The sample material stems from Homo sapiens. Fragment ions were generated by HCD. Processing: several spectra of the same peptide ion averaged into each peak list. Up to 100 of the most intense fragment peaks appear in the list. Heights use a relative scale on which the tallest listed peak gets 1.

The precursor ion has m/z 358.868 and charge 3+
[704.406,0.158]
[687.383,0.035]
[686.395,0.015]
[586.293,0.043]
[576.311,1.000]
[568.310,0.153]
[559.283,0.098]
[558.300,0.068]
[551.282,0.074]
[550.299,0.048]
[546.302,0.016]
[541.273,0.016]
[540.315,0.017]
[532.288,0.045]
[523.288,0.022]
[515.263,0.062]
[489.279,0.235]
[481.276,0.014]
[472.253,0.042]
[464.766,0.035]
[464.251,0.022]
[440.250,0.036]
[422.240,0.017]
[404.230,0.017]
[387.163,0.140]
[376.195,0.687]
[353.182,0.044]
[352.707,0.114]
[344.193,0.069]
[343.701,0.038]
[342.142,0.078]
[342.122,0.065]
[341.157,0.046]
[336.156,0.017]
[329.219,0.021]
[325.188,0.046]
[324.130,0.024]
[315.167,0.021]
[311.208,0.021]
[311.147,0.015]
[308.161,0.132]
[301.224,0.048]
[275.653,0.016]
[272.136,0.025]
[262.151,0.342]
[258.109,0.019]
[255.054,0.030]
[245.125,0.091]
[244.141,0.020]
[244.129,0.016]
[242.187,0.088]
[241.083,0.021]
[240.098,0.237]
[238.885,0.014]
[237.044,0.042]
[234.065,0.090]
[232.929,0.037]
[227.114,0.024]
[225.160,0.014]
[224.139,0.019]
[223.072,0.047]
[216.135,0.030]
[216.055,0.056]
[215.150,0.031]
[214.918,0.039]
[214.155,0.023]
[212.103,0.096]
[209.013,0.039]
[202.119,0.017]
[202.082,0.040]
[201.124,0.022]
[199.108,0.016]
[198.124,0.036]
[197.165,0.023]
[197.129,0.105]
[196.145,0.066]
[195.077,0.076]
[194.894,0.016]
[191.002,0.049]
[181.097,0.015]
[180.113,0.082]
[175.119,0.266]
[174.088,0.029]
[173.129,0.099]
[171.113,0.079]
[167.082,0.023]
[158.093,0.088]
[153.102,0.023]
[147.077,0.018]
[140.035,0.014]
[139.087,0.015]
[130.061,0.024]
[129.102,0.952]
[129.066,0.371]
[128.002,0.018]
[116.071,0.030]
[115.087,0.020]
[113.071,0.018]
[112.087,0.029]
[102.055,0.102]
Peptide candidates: {"EQIKSLNSR": "99%"}
Mods: none
Molecular formula: C44H79N15O16
Intensity explained: 53%
Backbone bonds with an ion: 7 of 8
Stretches of unproven order: E1-Q2
Assigned peaks: 175.119 [y1], 262.151 [y2], 376.195 [y3], 489.279 [y4], 576.311 [y5], 704.406 [y6], 352.707 [y6(2+)], 258.109 [b2], 158.093 [y1-17], 244.141 [y2-18], 245.125 [y2-17], 472.253 [y4-17], 558.300 [y5-18], 559.283 [y5-17], 686.395 [y6-18], 687.383 [y6-17], 343.701 [y6-18(2+)], 344.193 [y6-17(2+)], 464.766 [y8-17(2+)], 240.098 [b2-18], 241.083 [b2-17], 481.276 [b4-18], 568.310 [b5-18], 102.055 [a1], 173.129 [internal-SL-28], 174.088 [internal-NS-28], 198.124 [internal-KS-18], 201.124 [internal-SL], 202.082 [internal-NS], 216.135 [internal-KS], 242.187 [internal-IK], 311.208 [internal-IKS-18], 315.167 [internal-SLN], 329.219 [internal-IKS], 112.087 [immonium R-17]